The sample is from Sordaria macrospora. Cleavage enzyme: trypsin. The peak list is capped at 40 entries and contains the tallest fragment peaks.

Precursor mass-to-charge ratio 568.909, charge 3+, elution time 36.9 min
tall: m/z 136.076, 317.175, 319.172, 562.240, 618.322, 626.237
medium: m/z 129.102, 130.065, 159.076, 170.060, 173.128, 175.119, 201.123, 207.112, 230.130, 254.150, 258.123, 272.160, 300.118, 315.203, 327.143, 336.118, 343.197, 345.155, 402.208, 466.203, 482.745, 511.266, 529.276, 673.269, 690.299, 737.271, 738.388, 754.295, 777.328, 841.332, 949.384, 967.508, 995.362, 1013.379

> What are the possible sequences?
WASLAYGDSQC(cam)M(ox)GSR - very strong, 99%

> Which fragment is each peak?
{"Imm-Y": 136.076, "internal-AS": 159.076, "internal-SL-CO": 173.128, "y(1)": 175.119, "internal-SL": 201.123, "a(2)": 230.130, "internal-ASL-H2O": 254.150, "b(2)": 258.123, "internal-ASL": 272.160, "y(3)": 319.172, "b(3)-H2O": 327.143, "internal-YGD": 336.118, "internal-ASLA": 343.197, "b(3)": 345.155, "y(4)-CH4SO": 402.208, "y(4)": 466.203, "b(5)-H2O": 511.266, "b(5)": 529.276, "y(5)-CH4SO": 562.240, "y(5)": 626.237, "y(6)-CH4SO": 690.299, "y(6)-NH3": 737.271, "y(6)": 754.295, "y(7)-CH4SO": 777.328, "y(7)": 841.332, "y(9)-CH4SO": 949.384, "y(9)-H2O": 995.362, "y(9)": 1013.379}

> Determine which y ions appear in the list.
y1, y3, y4, y5, y6, y7 and y9.